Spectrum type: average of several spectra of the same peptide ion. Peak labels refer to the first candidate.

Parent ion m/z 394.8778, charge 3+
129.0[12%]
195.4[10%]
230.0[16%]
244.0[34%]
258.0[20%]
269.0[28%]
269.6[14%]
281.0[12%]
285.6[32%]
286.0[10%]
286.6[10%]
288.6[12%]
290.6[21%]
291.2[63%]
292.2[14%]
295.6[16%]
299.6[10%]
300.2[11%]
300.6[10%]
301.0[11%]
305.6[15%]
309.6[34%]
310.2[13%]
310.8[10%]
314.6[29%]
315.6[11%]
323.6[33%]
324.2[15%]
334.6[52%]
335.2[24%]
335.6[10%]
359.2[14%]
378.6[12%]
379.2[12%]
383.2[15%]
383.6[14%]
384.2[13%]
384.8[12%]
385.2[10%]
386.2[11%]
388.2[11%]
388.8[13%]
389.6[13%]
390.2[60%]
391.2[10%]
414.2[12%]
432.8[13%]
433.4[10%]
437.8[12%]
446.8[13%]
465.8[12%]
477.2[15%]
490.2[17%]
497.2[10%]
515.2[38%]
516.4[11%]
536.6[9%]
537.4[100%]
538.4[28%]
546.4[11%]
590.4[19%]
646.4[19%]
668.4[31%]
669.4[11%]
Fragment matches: y3 291.2 | y4 390.2 | y5 537.4 | y6 668.4 | y6 2+ 334.6 | y9 2+ 477.2 | b3 359.2 | b5 515.2 | b6 646.4 | b6 2+ 323.6 | b8 2+ 446.8 | y4 13C 391.2 | y5 13C 538.4 | y6 13C 669.4
Leading candidate: TKEGVMFVGSK
Assignment confidence: very high, 99%
Mods: none
Monoisotopic mass: 1181.6114 Da
Cleavages seen: 6 of 10

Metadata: Derived from Danio rerio. Note that fragmentation was by CID. MS2 resolution: low (0.5 m/z tolerance).